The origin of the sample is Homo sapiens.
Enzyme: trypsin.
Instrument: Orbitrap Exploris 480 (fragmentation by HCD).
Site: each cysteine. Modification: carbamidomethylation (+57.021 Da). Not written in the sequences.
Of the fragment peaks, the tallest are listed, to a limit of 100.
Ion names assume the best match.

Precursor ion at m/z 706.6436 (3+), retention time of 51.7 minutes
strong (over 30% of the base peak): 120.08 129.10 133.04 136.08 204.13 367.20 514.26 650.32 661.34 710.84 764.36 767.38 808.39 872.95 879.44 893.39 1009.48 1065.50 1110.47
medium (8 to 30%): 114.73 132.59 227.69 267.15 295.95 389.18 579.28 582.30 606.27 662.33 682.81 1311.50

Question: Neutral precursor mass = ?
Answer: Subtract 1.00728 from the m/z and multiply the result by 3: 2116.909 Da.

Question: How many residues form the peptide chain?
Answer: A total of 18 residues.

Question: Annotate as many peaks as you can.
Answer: imm(F) at 120.08; y1-H2O at 129.10; imm(C(cam)) at 133.04; imm(Y) at 136.08; y2 at 204.13; y3 at 367.20; y4 at 514.26; b5 at 579.28; b6 at 650.32; y5 at 661.34; b7 at 764.36; y6 at 808.39; y7 at 879.44; b8 at 893.39; y9 at 1065.50; b10 at 1110.47

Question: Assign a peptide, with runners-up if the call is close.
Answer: KYGETANECGEAFFFYGK
Confidence: 99%
Other possibilities: nothing close

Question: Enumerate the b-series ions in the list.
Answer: b5, b6, b7, b8 and b10.